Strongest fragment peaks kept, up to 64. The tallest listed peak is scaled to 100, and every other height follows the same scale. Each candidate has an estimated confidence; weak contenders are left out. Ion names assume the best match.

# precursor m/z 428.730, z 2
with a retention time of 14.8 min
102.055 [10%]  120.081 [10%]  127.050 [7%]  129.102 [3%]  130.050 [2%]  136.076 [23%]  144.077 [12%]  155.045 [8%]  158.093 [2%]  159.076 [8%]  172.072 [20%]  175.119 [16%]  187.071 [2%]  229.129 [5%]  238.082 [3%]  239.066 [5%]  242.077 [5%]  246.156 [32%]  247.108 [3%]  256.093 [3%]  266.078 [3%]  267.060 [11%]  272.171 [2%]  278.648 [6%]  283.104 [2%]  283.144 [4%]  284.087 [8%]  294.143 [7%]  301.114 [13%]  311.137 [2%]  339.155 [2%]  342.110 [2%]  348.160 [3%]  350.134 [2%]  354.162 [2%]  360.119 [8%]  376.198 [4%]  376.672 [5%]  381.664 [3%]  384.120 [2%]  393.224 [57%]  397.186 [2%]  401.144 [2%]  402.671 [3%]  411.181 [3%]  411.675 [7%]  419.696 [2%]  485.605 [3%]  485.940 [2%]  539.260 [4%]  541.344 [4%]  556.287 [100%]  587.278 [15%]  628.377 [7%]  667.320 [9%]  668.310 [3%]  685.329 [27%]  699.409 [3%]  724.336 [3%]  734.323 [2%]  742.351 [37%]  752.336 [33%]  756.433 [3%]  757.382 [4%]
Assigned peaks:
175.119: y1
246.156: y2
587.278: y5
294.143: y5^2
757.382: y7
158.093: y1-17
229.129: y2-17
129.102: a2
102.055: immonium E
Candidate: VGLPEDAR (prob. 0.90)
Formula: C36H61N11O13
Explained intensity: 15%
Bond coverage: 4 of 7
Taxon: Akkermansia muciniphila
Neutral mass: 855.445 Da
Likely co-fragmented peptide: NGEYFAR (2+), giving b2 172.072, b3 301.114, y3 393.224, y4 556.287, y5 685.329, y6 742.351

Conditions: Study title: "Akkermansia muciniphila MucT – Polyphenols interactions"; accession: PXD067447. The sample under study is from Akkermansia muciniphila ATCC BAA-835. Sample conditions: strain: MucT (ATCC BAA-835); material: cells; medium: basal medium; treatment: vehicle control; time: 21 h. Digested with trypsin. MS instrument: Orbitrap Exploris 480 | fragmentation: HCD.